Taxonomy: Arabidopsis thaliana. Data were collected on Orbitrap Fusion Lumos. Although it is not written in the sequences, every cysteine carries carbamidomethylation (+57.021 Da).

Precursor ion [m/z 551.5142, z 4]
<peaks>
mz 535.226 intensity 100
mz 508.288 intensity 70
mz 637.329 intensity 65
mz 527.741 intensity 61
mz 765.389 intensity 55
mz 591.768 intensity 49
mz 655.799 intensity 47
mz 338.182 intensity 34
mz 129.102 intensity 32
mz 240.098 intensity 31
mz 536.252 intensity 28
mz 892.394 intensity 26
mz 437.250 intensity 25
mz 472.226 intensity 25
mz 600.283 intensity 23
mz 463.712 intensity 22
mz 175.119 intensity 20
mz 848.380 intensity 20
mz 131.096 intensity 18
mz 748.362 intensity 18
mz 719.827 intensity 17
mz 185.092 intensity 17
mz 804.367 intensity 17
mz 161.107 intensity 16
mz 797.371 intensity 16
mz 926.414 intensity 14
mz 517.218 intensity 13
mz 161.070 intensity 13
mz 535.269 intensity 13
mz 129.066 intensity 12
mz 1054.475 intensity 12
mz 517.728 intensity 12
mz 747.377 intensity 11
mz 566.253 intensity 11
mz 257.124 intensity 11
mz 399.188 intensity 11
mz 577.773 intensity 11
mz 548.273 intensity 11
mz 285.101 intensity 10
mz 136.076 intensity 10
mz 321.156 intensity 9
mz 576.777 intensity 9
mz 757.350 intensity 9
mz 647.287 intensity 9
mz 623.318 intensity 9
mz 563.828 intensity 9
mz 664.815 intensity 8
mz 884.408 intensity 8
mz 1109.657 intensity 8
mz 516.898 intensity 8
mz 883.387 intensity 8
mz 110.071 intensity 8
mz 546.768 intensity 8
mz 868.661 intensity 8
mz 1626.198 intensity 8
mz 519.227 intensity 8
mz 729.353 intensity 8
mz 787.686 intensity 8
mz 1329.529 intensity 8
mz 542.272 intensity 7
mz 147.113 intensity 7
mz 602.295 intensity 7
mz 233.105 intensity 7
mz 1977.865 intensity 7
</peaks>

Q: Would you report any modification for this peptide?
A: Yes. What should be reported: oxidation on M1.

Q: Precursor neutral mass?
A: Using (m/z − 1.00728) × 4, the mass is 2202.028 Da.

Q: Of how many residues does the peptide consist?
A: The peptide is 17 residues long.

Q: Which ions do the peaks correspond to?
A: 110.071 [H immonium], 136.076 [Y immonium], 175.119 [y_1], 257.124 [internal QQ], 285.101 [b_2], 321.156 [y_2-NH3], 338.182 [y_2], 399.188 [b_6 2+], 437.250 [y_3], 463.712 [b_7 2+], 508.288 [y_4], 519.227 [b_8-NH3 2+], 527.741 [b_8 2+], 591.768 [b_9 2+], 637.329 [y_5], 647.287 [b_10-NH3 2+], 655.799 [b_10 2+], 719.827 [b_11 2+], 747.377 [y_6-H2O], 748.362 [y_6-NH3], 765.389 [y_6], 797.371 [b_6], 848.380 [b_13 2+], 926.414 [b_7], 1054.475 [b_8]

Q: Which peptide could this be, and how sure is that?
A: M[Oxidation]HIRDQEQQQQQEAVYR
Probability: 99%
Lower-ranked matches: none found

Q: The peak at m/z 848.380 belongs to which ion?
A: m/z 848.380, ion b_13 2+, the first 13 residues (MHIRDQEQQQQQE), charge 2+.

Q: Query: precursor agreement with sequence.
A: Compared with the calculated m/z (551.5132), the error amounts to +1.8 ppm.

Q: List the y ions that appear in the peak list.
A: y1, y2, y3, y4, y5 and y6.

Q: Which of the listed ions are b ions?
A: b2, b6, b7, b8, b9, b10, b11 and b13.